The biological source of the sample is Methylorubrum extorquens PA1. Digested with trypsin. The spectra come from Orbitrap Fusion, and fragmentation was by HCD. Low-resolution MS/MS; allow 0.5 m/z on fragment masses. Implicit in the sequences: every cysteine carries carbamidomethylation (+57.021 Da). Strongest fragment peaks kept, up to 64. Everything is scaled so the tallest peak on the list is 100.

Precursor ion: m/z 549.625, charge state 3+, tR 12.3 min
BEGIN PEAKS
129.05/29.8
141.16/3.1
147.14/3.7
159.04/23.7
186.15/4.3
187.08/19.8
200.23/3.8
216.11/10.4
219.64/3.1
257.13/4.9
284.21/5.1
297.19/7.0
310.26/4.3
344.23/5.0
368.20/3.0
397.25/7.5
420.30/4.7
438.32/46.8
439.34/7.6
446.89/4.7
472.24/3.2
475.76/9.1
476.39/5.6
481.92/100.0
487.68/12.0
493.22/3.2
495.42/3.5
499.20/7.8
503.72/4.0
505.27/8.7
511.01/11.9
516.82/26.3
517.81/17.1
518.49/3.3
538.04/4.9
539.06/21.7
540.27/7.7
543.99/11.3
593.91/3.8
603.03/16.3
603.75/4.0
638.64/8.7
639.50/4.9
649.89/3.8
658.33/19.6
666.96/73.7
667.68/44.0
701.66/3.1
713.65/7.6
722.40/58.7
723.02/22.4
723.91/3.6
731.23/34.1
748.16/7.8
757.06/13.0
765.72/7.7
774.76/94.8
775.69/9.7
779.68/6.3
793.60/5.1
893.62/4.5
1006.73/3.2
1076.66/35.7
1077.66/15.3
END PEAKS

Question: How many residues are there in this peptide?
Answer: 17 residues long.

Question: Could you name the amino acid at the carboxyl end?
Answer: Lysine [K].

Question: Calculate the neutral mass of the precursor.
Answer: Neutral mass: 1645.853 Da; formula: (m/z − 1.00728) × 3.

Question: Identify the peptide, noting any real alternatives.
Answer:
- VSQGAKPGEGGQLPGHK (confident)

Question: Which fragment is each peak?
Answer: 147.14 = y1, 284.21 = y2, 438.32 = y4, 219.64 = y4++, 793.60 = y8, 397.25 = y8++, 1076.66 = y11, 539.06 = y11++, 603.03 = y12++, 638.64 = y13++, 666.96 = y14++, 731.23 = y15++, 487.68 = y15+++, 774.76 = y16++, 516.82 = y16+++, 187.08 = b2, 129.05 = y1-H2O, 297.19 = b3-H2O, 475.76 = b11-H2O++, 159.04 = a2, 658.33 = y14-H2O++ or y14-NH3++, 543.99 = p-H2O+++, 439.34 = y4 M+1, 1077.66 = y11 M+1

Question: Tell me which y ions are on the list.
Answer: y1, y2, y4, y8, y11, y12, y13, y14, y15 and y16.

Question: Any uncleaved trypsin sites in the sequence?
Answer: No missed cleavages.

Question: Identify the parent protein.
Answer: Glutamate synthase [NADPH] large chain (gltB, A0AAX3WCW4), residues 996 to 1012; it is shared, with other genes numbering 1.

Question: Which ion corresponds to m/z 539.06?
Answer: You are looking at y11++ at m/z 539.06, which corresponds to the last 11 residues (PGEGGQLPGHK), charge 2+.